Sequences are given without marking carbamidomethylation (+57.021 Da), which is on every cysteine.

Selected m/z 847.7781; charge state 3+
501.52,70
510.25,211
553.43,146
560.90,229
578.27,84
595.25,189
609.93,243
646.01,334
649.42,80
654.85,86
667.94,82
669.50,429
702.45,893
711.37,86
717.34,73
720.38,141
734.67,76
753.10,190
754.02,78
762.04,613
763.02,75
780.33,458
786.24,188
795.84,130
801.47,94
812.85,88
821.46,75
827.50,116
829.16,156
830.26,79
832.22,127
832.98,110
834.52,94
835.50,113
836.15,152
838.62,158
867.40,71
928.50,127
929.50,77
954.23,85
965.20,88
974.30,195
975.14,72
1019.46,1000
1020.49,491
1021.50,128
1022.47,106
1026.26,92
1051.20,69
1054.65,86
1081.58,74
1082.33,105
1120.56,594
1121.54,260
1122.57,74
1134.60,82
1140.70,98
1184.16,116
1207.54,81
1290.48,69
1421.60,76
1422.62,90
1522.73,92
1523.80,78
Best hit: ANPPSQPSVTEVTITPTTADFIVR (highly likely, 90%)
PTMs: none | Calculated monoisotopic mass: 2540.3122 Da | Error: +0.1 ppm | Share of listed intensity explained: 62% | Backbone bonds with an ion: 13 of 23 | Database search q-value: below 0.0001 | Order not fixed by the main ion series: A1-P4, S5-Q6, P7-V9, T10-E11, P16-T17, D20-I22
Peak assignments: y9 2+ = 510.25, y10 2+ = 560.90, b6-NH3 = 578.27, b6 = 595.25, b13-H2O 2+ = 646.01, y5 = 649.42, b13 2+ = 654.85, y12 2+ = 667.94, b14-H2O 2+ or y6-H2O = 702.45, b14 2+ = 711.37, y13 2+ = 717.34, y6 = 720.38, b15-H2O 2+ = 753.10, b15 2+ = 762.04, b16-H2O 2+ = 801.47, y7 = 821.46, y15 2+ = 832.22, y18-H2O 2+ = 965.20, y18 2+ = 974.30, y9 = 1019.46, y9 13C = 1020.49, y20 2+ = 1081.58, y10 = 1120.56, y10 13C = 1121.54, b22 2+ = 1134.60, b23 2+ = 1184.16, b12 = 1207.54, b13-H2O = 1290.48, b14 = 1421.60, b15 = 1522.73, b15 13C = 1523.80

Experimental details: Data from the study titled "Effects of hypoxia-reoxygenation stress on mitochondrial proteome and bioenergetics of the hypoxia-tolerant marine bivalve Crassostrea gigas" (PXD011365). The sample under study is from Magallana gigas. Experimental condition: material: gill mitochondria; extract: phosphoprotein-enriched mitochondrial proteins. Protease used: trypsin. The fragment scans are low resolution (about ±0.5 m/z).